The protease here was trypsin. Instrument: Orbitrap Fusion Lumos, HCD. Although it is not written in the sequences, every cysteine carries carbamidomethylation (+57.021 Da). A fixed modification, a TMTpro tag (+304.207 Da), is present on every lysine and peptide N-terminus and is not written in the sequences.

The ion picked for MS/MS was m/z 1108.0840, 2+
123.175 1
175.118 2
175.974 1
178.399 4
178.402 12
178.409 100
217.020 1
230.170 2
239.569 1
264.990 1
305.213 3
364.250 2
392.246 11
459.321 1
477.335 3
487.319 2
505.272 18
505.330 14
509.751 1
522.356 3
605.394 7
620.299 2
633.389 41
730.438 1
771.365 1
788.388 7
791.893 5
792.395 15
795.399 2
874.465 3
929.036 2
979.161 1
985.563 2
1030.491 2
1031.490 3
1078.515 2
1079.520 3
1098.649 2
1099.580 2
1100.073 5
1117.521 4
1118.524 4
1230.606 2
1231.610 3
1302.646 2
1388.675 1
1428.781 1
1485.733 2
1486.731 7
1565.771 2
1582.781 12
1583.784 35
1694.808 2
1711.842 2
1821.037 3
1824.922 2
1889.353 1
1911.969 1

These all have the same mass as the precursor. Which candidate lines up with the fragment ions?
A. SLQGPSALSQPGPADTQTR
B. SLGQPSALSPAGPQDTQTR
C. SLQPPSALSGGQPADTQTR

Answer: C
Matched fragment ions of the b and y series: 9 for A, 5 for B and 17 for C.

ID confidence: 0.99
Peak identities: 175.118 [y1], 505.272 [y4], 620.299 [y5], 788.388 [y7], 1030.491 [y10], 1117.521 [y11], 1230.606 [y12], 1388.675 [y14], 1485.733 [y15], 1582.781 [y16], 791.893 [y16²⁺], 392.246 [b1], 505.330 [b2], 633.389 [b3], 730.438 [b4], 985.563 [b7], 1098.649 [b8], 771.365 [y7-NH3], 487.319 [b2-H2O], 364.250 [a1], 477.335 [a2], 605.394 [a3], 1099.580 [precursor-NH3²⁺], 305.213 [tag ion], 1118.524 [y11 13C], 1231.610 [y12 13C]